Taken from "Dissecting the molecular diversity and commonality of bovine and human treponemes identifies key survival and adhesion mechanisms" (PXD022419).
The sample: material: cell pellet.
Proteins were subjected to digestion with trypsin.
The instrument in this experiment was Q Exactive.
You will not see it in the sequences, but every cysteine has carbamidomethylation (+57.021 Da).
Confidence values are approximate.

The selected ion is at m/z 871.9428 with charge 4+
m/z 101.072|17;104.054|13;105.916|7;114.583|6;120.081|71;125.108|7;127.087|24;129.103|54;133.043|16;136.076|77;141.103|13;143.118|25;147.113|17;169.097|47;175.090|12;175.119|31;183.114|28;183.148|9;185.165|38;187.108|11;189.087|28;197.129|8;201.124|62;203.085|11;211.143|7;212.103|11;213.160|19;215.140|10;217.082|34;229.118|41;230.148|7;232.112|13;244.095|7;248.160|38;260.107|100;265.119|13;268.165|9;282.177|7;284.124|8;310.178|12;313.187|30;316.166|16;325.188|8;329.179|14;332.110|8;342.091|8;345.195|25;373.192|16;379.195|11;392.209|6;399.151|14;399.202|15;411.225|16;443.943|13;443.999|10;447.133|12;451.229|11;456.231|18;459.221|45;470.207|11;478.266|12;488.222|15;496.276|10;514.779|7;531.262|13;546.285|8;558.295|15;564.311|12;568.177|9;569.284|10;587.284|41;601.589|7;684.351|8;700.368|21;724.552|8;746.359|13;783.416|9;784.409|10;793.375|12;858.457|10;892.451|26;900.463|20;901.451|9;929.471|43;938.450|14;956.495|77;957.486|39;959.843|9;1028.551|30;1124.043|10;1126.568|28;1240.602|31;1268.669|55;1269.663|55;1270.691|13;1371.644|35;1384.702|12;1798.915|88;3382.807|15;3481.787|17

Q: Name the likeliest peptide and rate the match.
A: EVVCVITQVLVSEDDPAFTNPSKPIGMFYTK
Chance of being right: 0.99
Alternative assignments: none found

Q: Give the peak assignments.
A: 101.072 immonium Q, 104.054 immonium M, 120.081 immonium F, 129.103 y1-18, 133.043 immonium C(cam), 136.076 immonium Y, 147.113 y1, 201.124 a2, 229.118 b2, 230.148 y2-18, 248.160 y2, 268.165 int. PIG, 284.124 int. DPA, 310.178 b3-18, 313.187 int. PSK, 316.166 int. PAF, 332.110 int. SED, 373.192 int. CVI, 399.151 int. DDPA, 411.225 y3, 470.207 b4-18, 488.222 b4, 558.295 y4, 569.284 b5-18, 587.284 b5, 700.368 b6, 746.359 y6, 783.416 b7-18, 929.471 b8, 956.495 y8, 957.486 y17^2, 1028.551 b9, 1268.669 y11, 1269.663 y11+i, 1384.702 y25-17^2, 1798.915 y16

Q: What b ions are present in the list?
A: b2, b4, b5, b6, b8 and b9.

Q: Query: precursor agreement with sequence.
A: Computed m/z 871.9399, giving +3.3 ppm error.

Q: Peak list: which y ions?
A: y1, y2, y3, y4, y6, y8, y11, y16 and y17.